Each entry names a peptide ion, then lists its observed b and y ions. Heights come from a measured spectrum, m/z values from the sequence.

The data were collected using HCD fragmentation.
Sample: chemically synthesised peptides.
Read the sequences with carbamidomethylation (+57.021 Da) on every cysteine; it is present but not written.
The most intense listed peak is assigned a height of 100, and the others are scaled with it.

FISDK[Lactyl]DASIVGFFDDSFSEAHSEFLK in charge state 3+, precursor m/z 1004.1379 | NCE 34
mz:147.113 | y:41 | annotation:y1
mz:260.197 | y:25 | annotation:y2
mz:261.160 | y:74 | annotation:b2
mz:348.192 | y:20 | annotation:b3
mz:380.703 | y:4 | annotation:y6^2
mz:407.265 | y:29 | annotation:y3
mz:416.222 | y:3 | annotation:y7^2
mz:463.219 | y:16 | annotation:b4
mz:524.259 | y:10 | annotation:y9^2
mz:525.261 | y:6 | annotation:b9^2
mz:536.308 | y:20 | annotation:y4
mz:597.793 | y:7 | annotation:y10^2
mz:623.340 | y:65 | annotation:y5
mz:641.309 | y:8 | annotation:y11^2
mz:663.335 | y:9 | annotation:b5
mz:698.823 | y:8 | annotation:y12^2
mz:756.336 | y:7 | annotation:y13^2
mz:760.399 | y:79 | annotation:y6
mz:778.362 | y:12 | annotation:b6
mz:829.870 | y:25 | annotation:y14^2
mz:831.436 | y:68 | annotation:y7
mz:849.399 | y:12 | annotation:b7
mz:903.404 | y:8 | annotation:y15^2
mz:931.915 | y:28 | annotation:y16^2
mz:936.431 | y:17 | annotation:b8
mz:960.479 | y:40 | annotation:y8
mz:981.449 | y:19 | annotation:y17^2
mz:982.452 | y:16 | annotation:b17^2
mz:1037.991 | y:5 | annotation:y18^2
mz:1047.510 | y:100 | annotation:y9
mz:1049.515 | y:24 | annotation:b9
mz:1081.507 | y:6 | annotation:y19^2
mz:1117.026 | y:3 | annotation:y20^2
mz:1148.583 | y:2 | annotation:b10
mz:1174.540 | y:3 | annotation:y21^2
mz:1194.579 | y:44 | annotation:y10
mz:1205.605 | y:5 | annotation:b11
mz:1281.611 | y:68 | annotation:y11
mz:1376.109 | y:3 | annotation:b24^2
mz:1396.638 | y:53 | annotation:y12
mz:1511.665 | y:71 | annotation:y13
mz:1658.733 | y:55 | annotation:y14
mz:1805.802 | y:14 | annotation:y15
mz:1862.823 | y:53 | annotation:y16
mz:1961.892 | y:23 | annotation:y17
mz:1963.896 | y:16 | annotation:b17

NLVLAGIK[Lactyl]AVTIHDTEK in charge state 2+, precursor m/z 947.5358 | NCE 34
mz:147.113 | y:16 | annotation:y1
mz:228.134 | y:93 | annotation:b2
mz:327.203 | y:100 | annotation:b3
mz:377.203 | y:7 | annotation:y3
mz:440.287 | y:11 | annotation:b4
mz:492.230 | y:13 | annotation:y4
mz:568.345 | y:13 | annotation:b6
mz:607.325 | y:7 | annotation:y10^2
mz:629.289 | y:66 | annotation:y5
mz:742.373 | y:25 | annotation:y6
mz:843.421 | y:38 | annotation:y7
mz:942.489 | y:22 | annotation:y8
mz:1013.526 | y:38 | annotation:y9
mz:1213.642 | y:50 | annotation:y10
mz:1326.726 | y:21 | annotation:y11
mz:1383.748 | y:67 | annotation:y12
mz:1454.785 | y:39 | annotation:y13
mz:1567.869 | y:30 | annotation:y14
mz:1666.937 | y:8 | annotation:y15

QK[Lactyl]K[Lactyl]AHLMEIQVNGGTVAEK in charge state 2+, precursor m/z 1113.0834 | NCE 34
mz:147.113 | y:71 | annotation:y1
mz:276.155 | y:57 | annotation:y2
mz:329.182 | y:48 | annotation:b2
mz:347.193 | y:100 | annotation:y3
mz:446.261 | y:42 | annotation:y4
mz:529.298 | y:56 | annotation:b3
mz:547.309 | y:19 | annotation:y5
mz:604.330 | y:24 | annotation:y6
mz:661.352 | y:69 | annotation:y7
mz:676.356 | y:25 | annotation:b10^2
mz:737.394 | y:33 | annotation:b5
mz:775.394 | y:62 | annotation:y8
mz:813.419 | y:24 | annotation:y15^2
mz:850.478 | y:31 | annotation:b6
mz:874.463 | y:31 | annotation:y9
mz:1002.521 | y:31 | annotation:y10
mz:1110.561 | y:27 | annotation:b8
mz:1115.605 | y:38 | annotation:y11
mz:1223.645 | y:38 | annotation:b9
mz:1244.648 | y:28 | annotation:y12
mz:1375.689 | y:54 | annotation:y13
mz:1450.772 | y:29 | annotation:b11
mz:1488.773 | y:37 | annotation:y14
mz:1625.832 | y:23 | annotation:y15
mz:1696.869 | y:23 | annotation:y16

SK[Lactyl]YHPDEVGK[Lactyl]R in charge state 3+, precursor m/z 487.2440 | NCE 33
mz:175.119 | y:10 | annotation:y1
mz:188.121 | y:1 | annotation:y2^2
mz:216.632 | y:1 | annotation:y3^2
mz:266.166 | y:1 | annotation:y4^2
mz:288.155 | y:13 | annotation:b2
mz:294.642 | y:1 | annotation:b4^2
mz:375.235 | y:2 | annotation:y2
mz:400.682 | y:2 | annotation:b6^2
mz:432.257 | y:31 | annotation:y3
mz:436.727 | y:15 | annotation:y7^2
mz:451.219 | y:5 | annotation:b3
mz:465.204 | y:1 | annotation:b7^2
mz:505.257 | y:11 | annotation:y8^2
mz:531.325 | y:15 | annotation:y4
mz:586.788 | y:6 | annotation:y9^2
mz:588.278 | y:7 | annotation:b4
mz:660.367 | y:22 | annotation:y5
mz:686.846 | y:8 | annotation:y10^2
mz:775.394 | y:21 | annotation:y6
mz:800.357 | y:2 | annotation:b6
mz:872.447 | y:100 | annotation:y7
mz:929.400 | y:6 | annotation:b7
mz:1009.506 | y:2 | annotation:y8
mz:1028.468 | y:1 | annotation:b8
mz:1172.569 | y:1 | annotation:y9

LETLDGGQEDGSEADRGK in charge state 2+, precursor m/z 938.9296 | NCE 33
mz:147.113 | y:6 | annotation:y1
mz:204.134 | y:5 | annotation:y2
mz:243.134 | y:95 | annotation:b2
mz:344.182 | y:67 | annotation:b3
mz:360.235 | y:53 | annotation:y3
mz:475.262 | y:15 | annotation:y4
mz:532.236 | y:2 | annotation:y10^2
mz:546.299 | y:27 | annotation:y5
mz:572.293 | y:7 | annotation:b5
mz:596.265 | y:3 | annotation:y11^2
mz:624.776 | y:4 | annotation:y12^2
mz:653.287 | y:31 | annotation:y13^2
mz:675.342 | y:12 | annotation:y6
mz:710.800 | y:23 | annotation:y14^2
mz:762.374 | y:12 | annotation:y7
mz:767.342 | y:13 | annotation:y15^2
mz:817.866 | y:29 | annotation:y16^2
mz:819.396 | y:99 | annotation:y8
mz:882.388 | y:9 | annotation:y17^2
mz:934.422 | y:47 | annotation:y9
mz:1058.464 | y:5 | annotation:b10
mz:1063.465 | y:47 | annotation:y10
mz:1191.524 | y:20 | annotation:y11
mz:1248.545 | y:35 | annotation:y12
mz:1305.567 | y:100 | annotation:y13
mz:1402.597 | y:12 | annotation:b14
mz:1420.594 | y:74 | annotation:y14
mz:1533.678 | y:13 | annotation:y15
mz:1634.725 | y:14 | annotation:y16

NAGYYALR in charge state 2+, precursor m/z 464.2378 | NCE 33
mz:175.119 | y:42 | annotation:y1
mz:186.087 | y:39 | annotation:b2
mz:243.109 | y:8 | annotation:b3
mz:288.203 | y:10 | annotation:y2
mz:343.187 | y:1 | annotation:y5^2
mz:359.240 | y:31 | annotation:y3
mz:522.303 | y:53 | annotation:y4
mz:685.367 | y:20 | annotation:y5
mz:742.388 | y:100 | annotation:y6
mz:813.425 | y:15 | annotation:y7

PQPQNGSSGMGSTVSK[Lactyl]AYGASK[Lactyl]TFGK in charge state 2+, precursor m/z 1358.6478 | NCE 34
mz:147.113 | y:21 | annotation:y1
mz:204.134 | y:37 | annotation:y2
mz:226.119 | y:100 | annotation:b2
mz:351.203 | y:61 | annotation:y3
mz:451.230 | y:17 | annotation:b4
mz:452.250 | y:83 | annotation:y4
mz:652.366 | y:19 | annotation:y5
mz:739.398 | y:70 | annotation:y6
mz:810.436 | y:26 | annotation:y7
mz:867.457 | y:87 | annotation:y8
mz:1030.520 | y:79 | annotation:y9
mz:1101.557 | y:64 | annotation:y10
mz:1301.674 | y:18 | annotation:y11
mz:1388.706 | y:68 | annotation:y12
mz:1732.875 | y:29 | annotation:y16